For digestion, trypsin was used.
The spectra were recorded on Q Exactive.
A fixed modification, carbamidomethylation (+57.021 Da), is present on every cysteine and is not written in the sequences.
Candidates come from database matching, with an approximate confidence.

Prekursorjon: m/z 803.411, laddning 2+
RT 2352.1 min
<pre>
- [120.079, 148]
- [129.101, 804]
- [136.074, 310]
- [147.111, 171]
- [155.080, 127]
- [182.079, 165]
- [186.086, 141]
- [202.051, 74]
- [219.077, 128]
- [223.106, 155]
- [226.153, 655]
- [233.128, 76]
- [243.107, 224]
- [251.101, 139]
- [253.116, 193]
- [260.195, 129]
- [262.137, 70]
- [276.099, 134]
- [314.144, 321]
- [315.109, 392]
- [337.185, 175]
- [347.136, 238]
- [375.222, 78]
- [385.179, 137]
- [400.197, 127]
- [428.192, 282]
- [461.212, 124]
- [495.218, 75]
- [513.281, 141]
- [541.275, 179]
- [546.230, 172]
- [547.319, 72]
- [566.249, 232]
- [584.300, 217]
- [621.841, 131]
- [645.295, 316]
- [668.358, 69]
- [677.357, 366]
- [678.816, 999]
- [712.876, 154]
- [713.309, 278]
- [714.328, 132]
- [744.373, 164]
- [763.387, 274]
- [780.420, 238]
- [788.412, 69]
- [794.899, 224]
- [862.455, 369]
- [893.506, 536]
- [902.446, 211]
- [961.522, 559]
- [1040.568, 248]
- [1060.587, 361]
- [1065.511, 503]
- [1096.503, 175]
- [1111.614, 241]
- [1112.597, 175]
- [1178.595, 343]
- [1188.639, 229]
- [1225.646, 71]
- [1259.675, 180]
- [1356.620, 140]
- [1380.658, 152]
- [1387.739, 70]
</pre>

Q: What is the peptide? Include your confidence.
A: AM(+15.99)GAAQVVVTDLSATR
ID confidence: 99%
Next best: none in contention

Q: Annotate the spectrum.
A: b2-64 = 155.08; b2 = 219.08; b3 = 276.10; b4 = 347.14; b6 = 546.23; y5 = 547.32; y12-17^2 = 621.84; b7 = 645.30; b8 = 744.37; y7 = 763.39; precursor-17^2 = 794.90; y8 = 862.46; y9 = 961.52; y10 = 1060.59; y11 = 1188.64; y12 = 1259.68; y14 = 1387.74

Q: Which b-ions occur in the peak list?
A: b2, b3, b4, b6, b7 and b8.

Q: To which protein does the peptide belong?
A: Sorbitol dehydrogenase (SORD, Q00796), residues 194 to 209.